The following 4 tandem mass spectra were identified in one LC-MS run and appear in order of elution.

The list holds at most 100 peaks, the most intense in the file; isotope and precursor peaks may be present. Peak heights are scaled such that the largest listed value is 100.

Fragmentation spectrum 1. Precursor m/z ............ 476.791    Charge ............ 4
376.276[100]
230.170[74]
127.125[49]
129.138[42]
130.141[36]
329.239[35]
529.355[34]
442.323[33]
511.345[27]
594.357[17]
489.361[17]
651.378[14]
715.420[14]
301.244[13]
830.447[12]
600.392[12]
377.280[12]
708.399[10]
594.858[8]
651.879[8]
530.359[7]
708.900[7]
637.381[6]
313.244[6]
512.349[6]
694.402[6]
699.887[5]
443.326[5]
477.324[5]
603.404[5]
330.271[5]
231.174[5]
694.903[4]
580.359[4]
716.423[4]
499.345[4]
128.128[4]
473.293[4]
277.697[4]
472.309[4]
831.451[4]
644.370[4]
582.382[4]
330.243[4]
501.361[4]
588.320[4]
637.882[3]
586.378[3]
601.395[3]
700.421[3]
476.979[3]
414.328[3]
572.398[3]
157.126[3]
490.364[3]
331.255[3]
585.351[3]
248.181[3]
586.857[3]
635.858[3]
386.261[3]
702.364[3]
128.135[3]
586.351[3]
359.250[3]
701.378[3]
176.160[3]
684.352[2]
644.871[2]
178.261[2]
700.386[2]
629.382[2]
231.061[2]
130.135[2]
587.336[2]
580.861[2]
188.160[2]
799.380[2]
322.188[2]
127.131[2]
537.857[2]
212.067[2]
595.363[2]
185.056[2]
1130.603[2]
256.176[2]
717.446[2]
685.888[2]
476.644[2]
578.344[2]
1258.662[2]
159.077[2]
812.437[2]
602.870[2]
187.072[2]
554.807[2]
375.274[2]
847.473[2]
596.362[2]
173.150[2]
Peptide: (tmt)-VLSADDK(tmt)NNIK(tmt), very high
Explained peaks: 376.276 (y1), 230.170 (whole tag), 127.125 (tag reporter), 129.138 (tag reporter), 130.141 (tag reporter), 329.239 (b1), 529.355 (b3), 442.323 (b2), 511.345 (b3-H2O), 594.357 (b7^2+), 489.361 (y2), 651.378 (b8^2+), 715.420 (b5), 301.244 (a1), 830.447 (b6), 600.392 (b4), 377.280 (y1 13C), 708.399 (b9^2+), 594.858 (b7^2+ 13C), 651.879 (b8^2+ 13C), 530.359 (b3 13C), 708.900 (b9^2+ 13C), 512.349 (b3-H2O 13C), 699.887 (b9-NH3^2+), 443.326 (b2 13C), 603.404 (y3), 231.174 (whole tag 13C), 716.423 (b5 13C), 128.128 (tag reporter), 473.293 (internal DK(tmt)), 472.309 (internal K(tmt)N), 831.451 (b6 13C), 644.370 (y7-NH3^2+), 582.382 (b4-H2O), 330.243 (b1 13C), 501.361 (a3), 588.320 (internal DDK(tmt)), 586.378 (y3-NH3), 601.395 (b4 13C), 700.421 (y4-NH3), 414.328 (a2), 572.398 (a4), 490.364 (y2 13C), 585.351 (b7-H2O^2+), 586.857 (y6-NH3^2+), 702.364 (internal DDK(tmt)N), 128.135 (tag reporter), 586.351 (internal K(tmt)NN), 359.250 (y1-NH3), 701.378 (internal DK(tmt)NN), 644.871 (y7-NH3^2+ 13C), 700.386 (b9-NH3^2+ 13C), 231.061 (internal DD), 130.135 (tag reporter), 587.336 (internal DK(tmt)N), 127.131 (tag reporter), 537.857 (y5^2+), 595.363 (b7^2+ 13C2), 717.446 (y4), 159.077 (internal SA), 812.437 (b6-H2O), 187.072 (internal AD)

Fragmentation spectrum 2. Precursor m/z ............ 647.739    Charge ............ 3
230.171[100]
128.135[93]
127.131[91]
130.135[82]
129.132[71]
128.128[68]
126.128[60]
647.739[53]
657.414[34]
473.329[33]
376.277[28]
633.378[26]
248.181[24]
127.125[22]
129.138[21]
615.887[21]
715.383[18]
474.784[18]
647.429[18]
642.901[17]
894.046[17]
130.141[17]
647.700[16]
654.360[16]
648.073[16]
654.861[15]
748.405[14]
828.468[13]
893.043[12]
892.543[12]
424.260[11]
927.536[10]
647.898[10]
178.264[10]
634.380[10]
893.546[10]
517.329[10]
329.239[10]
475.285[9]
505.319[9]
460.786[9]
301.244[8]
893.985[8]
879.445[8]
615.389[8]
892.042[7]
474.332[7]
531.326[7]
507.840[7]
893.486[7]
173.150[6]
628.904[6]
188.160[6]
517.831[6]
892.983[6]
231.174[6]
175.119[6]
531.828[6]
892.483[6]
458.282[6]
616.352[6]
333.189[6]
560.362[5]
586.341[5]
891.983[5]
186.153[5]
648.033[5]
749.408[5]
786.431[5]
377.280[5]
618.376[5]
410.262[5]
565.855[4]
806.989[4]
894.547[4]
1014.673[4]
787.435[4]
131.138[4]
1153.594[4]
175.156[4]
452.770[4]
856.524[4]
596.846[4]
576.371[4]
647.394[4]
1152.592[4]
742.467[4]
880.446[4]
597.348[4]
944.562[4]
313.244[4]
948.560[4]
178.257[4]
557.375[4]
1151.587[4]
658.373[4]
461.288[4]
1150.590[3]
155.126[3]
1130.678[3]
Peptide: (tmt)-VEGAEIVK(tmt)PSPK(tmt), very high
Explained peaks: 230.171 (whole tag), 128.135 (tag reporter), 127.131 (tag reporter), 130.135 (tag reporter), 129.132 (tag reporter), 128.128 (tag reporter), 126.128 (tag reporter), 647.739 (precursor^3+), 657.414 (y4), 473.329 (y2), 376.277 (y1), 127.125 (tag reporter), 129.138 (tag reporter), 715.383 (b5), 642.901 (b8^2+), 130.141 (tag reporter), 648.073 (precursor^3+ 13C), 828.468 (b6), 927.536 (b7), 329.239 (b1), 301.244 (a1), 474.332 (y2 13C), 507.840 (y5^2+), 231.174 (whole tag 13C), 458.282 (b2), 560.362 (y3), 586.341 (b4), 377.280 (y1 13C), 806.989 (y11^2+), 1014.673 (y5), 131.138 (tag reporter), 742.467 (y10^2+), 557.375 (y6^2+)

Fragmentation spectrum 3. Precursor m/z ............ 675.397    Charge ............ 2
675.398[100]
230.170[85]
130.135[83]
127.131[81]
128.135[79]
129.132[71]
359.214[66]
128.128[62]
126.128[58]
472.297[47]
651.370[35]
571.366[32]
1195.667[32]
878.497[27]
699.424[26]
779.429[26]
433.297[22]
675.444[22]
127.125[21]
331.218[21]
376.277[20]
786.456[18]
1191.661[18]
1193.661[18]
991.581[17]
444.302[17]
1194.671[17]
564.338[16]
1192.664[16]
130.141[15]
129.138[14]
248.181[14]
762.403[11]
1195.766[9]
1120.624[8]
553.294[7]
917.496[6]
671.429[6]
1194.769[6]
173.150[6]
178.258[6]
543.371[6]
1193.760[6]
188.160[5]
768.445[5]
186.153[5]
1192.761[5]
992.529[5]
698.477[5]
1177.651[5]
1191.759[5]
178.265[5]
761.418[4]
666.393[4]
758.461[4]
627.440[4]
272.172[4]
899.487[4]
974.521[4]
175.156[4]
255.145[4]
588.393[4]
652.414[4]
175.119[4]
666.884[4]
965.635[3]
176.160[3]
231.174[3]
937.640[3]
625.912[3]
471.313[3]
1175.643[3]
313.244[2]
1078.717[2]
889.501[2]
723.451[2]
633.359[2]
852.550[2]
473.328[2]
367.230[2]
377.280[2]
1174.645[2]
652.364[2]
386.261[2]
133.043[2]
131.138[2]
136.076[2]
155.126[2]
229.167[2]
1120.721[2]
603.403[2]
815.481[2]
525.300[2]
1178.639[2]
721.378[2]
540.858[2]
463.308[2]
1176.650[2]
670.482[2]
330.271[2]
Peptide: (tmt)-EIVQSMGK(tmt), very high
Explained peaks: 675.398 (precursor^2+), 230.170 (whole tag), 130.135 (tag reporter), 127.131 (tag reporter), 128.135 (tag reporter), 129.132 (tag reporter), 359.214 (b1), 128.128 (tag reporter), 126.128 (tag reporter), 472.297 (b2), 651.370 (y4), 571.366 (b3), 878.497 (y6), 699.424 (b4), 779.429 (y5), 433.297 (y2), 127.125 (tag reporter), 331.218 (a1), 376.277 (y1), 786.456 (b5), 991.581 (y7), 444.302 (a2), 564.338 (y3), 130.141 (tag reporter), 129.138 (tag reporter), 762.403 (y5-NH3), 917.496 (b6), 671.429 (a4), 543.371 (a3), 768.445 (b5-H2O), 761.418 (y5-H2O), 666.393 (precursor-H2O^2+), 758.461 (a5), 899.487 (b6-H2O), 974.521 (b7), 666.884 (precursor-NH3^2+), 231.174 (whole tag 13C), 889.501 (a6), 633.359 (y4-H2O), 377.280 (y1 13C), 131.138 (tag reporter)

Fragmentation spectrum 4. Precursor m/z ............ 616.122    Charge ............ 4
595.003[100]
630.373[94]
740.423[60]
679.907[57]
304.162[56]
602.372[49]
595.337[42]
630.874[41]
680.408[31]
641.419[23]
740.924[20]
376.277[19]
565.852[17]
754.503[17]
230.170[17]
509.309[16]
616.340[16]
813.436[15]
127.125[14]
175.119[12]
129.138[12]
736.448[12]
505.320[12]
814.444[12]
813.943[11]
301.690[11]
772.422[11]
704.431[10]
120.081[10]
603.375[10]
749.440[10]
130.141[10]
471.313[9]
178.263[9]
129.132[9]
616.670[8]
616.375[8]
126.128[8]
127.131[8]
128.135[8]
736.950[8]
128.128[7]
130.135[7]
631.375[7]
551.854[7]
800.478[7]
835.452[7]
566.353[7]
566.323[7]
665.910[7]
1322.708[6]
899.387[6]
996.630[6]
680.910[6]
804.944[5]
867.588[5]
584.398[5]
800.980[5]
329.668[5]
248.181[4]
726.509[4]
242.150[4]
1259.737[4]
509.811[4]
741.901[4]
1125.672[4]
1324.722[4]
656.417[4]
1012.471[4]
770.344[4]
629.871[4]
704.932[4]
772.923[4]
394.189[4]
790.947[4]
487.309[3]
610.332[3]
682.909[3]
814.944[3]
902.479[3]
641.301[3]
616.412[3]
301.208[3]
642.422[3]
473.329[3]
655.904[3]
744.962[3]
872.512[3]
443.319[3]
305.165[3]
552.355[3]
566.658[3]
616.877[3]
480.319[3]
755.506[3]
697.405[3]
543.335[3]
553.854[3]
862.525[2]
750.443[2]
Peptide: (tmt)-K(tmt)SQASGIEVIQLFPEK(tmt), very high
Explained peaks: 630.373 (b8^2+), 679.907 (b9^2+), 602.372 (y3), 630.874 (b8^2+ 13C), 680.408 (b9^2+ 13C), 376.277 (y1), 565.852 (b7^2+), 230.170 (whole tag), 509.309 (b6^2+), 127.125 (tag reporter), 129.138 (tag reporter), 736.448 (b10^2+), 505.320 (y2), 301.690 (y3^2+), 120.081 (imm F), 603.375 (y3 13C), 749.440 (y4), 130.141 (tag reporter), 129.132 (tag reporter), 126.128 (tag reporter), 127.131 (tag reporter), 128.135 (tag reporter), 736.950 (b10^2+ 13C), 128.128 (tag reporter), 130.135 (tag reporter), 631.375 (b8^2+ 13C2), 800.478 (b11^2+), 566.353 (b7^2+ 13C), 680.910 (b9^2+ 13C2), 800.980 (b11^2+ 13C), 1259.737 (b8), 509.811 (b6^2+ 13C), 487.309 (y2-H2O), 543.335 (y7-H2O^2+), 862.525 (y5), 750.443 (y4 13C)

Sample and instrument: Sample from Cricetulus griseus. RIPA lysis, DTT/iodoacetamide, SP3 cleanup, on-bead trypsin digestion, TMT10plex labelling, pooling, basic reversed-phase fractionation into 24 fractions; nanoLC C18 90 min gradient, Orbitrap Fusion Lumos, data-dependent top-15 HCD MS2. Experimental condition: tmt channels: CHO-K1-IgG cells, CHL-YN-IgG cells, lung tissue (triplicates); fraction: 12. The enzyme used for digestion was trypsin. Instrument used: Orbitrap Fusion Lumos. Fragmentation used: HCD.